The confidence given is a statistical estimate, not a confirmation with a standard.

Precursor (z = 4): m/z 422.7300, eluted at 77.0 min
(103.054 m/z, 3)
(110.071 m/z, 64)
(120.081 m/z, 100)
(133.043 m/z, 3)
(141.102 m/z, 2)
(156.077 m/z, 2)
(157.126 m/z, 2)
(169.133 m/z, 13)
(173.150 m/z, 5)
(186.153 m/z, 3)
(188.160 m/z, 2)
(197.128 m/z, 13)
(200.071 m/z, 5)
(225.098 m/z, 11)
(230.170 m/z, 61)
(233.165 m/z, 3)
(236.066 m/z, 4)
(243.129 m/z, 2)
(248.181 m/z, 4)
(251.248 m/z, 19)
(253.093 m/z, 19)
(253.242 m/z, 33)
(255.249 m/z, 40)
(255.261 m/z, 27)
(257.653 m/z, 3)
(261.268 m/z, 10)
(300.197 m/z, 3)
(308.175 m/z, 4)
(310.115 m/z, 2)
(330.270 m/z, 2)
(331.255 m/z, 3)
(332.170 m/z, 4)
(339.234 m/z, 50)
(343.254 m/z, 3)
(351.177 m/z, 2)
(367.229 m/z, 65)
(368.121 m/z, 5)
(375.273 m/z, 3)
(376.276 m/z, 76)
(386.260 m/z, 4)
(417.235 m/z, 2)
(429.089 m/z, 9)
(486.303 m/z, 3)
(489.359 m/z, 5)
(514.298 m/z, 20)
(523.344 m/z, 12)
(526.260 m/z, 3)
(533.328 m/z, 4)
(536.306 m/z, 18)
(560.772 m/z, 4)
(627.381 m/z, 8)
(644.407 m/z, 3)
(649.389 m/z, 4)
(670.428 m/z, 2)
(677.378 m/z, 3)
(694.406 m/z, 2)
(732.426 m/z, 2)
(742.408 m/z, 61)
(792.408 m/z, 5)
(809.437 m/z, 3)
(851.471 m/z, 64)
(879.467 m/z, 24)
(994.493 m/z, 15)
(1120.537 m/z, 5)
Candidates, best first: {"[TMT6plex]-HFLDHN[Deamidated]GNFK[TMT6plex]": "secure"}
Mods: a TMT 6/10/11-plex tag on the N-terminus, deamidation on N6 and a TMT 6/10/11-plex tag on K10
Elemental formula: C72[13C]8H116N18[15N]2O20
Theoretical neutral mass: 1686.8884 Da
Precursor error: +1.5 ppm
Matched intensity: 71%
Bonds covered: 9 of 9
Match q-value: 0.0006
From protein: Cytochrome P450 2F5-like (A0A3Q2FQF3)
Residues: 411-420
Neutral mass: 1686.891 Da
Fragment annotation:
ion	m/z
y1	376.276
y2	523.344
y4	694.406
y5	809.437
b1	367.229
b2	514.298
b2 2+	257.653
b3	627.381
b4	742.408
b5	879.467
b6	994.493
b6 3+	332.170
b7 2+	526.260
b7 3+	351.177
y4-NH3	677.378
y5-NH3	792.408
a1	339.234
a2	486.303
a5	851.471
internal DH-CO	225.098
internal DH	253.093
internal HN[Deamidated]G	310.115
internal DHN[Deamidated]	368.121
immonium H	110.071
immonium F	120.081
whole tag	230.170

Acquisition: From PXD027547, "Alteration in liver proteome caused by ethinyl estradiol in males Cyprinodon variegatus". Organism: Cyprinodon variegatus. Sample details: run type: fraction series; material: liver; sex: male; TMT mix: 5 ethinyl estradiol 100 ng/L pools and 5 solvent control (DMSO) pools; time: 7 days exposure. Digested with trypsin. Instrument | LTQ Orbitrap Elite.